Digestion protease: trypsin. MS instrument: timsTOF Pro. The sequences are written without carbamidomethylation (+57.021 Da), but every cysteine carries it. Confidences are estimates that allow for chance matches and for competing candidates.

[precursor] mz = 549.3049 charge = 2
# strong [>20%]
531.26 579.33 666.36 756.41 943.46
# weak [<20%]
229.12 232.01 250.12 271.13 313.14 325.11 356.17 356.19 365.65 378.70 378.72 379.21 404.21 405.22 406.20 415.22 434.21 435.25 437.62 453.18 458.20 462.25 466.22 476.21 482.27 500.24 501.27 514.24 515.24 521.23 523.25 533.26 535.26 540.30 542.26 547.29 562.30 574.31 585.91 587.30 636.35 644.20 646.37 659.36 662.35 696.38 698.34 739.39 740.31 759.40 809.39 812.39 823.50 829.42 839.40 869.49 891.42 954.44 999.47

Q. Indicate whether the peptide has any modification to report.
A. No, there is none to report.

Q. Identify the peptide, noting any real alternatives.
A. EVLPKPQMR (very high)

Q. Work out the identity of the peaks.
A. 229.12 (b2), 378.70 (y6^2), 434.21 (y3), 435.25 (y7^2), 462.25 (b8^2), 514.24 (y4-17), 531.26 (y4), 540.30 (p-18^2), 659.36 (y5), 739.39 (y6-17), 756.41 (y6), 869.49 (y7)